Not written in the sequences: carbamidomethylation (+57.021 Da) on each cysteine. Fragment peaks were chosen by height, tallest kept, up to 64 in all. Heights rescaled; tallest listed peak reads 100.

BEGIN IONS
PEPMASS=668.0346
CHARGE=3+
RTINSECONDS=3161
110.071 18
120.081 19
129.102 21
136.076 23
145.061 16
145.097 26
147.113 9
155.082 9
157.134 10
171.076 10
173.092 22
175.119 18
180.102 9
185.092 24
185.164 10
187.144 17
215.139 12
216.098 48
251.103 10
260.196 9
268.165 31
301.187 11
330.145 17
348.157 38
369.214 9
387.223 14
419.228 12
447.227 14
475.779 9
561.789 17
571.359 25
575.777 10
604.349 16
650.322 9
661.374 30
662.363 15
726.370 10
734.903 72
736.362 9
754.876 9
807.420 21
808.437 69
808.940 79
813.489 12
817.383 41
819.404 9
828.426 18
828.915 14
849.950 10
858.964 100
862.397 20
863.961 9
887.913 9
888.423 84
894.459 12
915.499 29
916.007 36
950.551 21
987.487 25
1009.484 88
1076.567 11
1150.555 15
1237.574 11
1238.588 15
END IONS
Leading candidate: ATLTFFNSAVHNKPSLVR, confident
PTMs: none; Chemical formula: C91H144N26O25; Calculated mass: 2001.0796 Da; Precursor mass error: +1.2 ppm; Share of listed intensity explained: 47%; Backbone bonds with an ion: 10 of 17; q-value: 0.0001; Stretches of unproven order: A1-T2, S8-V10, N12-K13, P14-V17
Peak annotations:
mz,ion
858.964,y15^2+
808.940,y14^2+ isotope
734.903,y13^2+
808.437,y14^2+
916.007,y16^2+ isotope
268.165,b3-H2O
661.374,y12^2+
915.499,y16^2+
145.097,a2
571.359,y5
173.092,b2
950.551,y8
120.081,Imm-F
110.071,Imm-H
175.119,y1
604.349,y11^2+
662.363,precursor-NH3^3+
387.223,b4
813.489,y7
849.950,y15-H2O^2+
369.214,b4-H2O
155.082,b2-H2O
475.779,y8^2+

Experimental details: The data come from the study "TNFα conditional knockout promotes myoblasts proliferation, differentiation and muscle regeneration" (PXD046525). Sample organism: Mus musculus. The study asks how loss of TNFα in muscle affects myoblast differentiation and which proteins in the TNFα pathway change. Primary myoblasts from floxed control and TNFα conditional knockout mice were differentiated for 2 days, and their nuclear and cytoplasmic proteins were profiled separately. Experimental condition: material: primary myoblasts; genotype: floxed control (Tnf flox); time: 2 days differentiation; extract: cytoplasmic protein fraction. Proteins were subjected to digestion with trypsin. Precursors were fragmented using HCD; instrument: Orbitrap Exploris 480.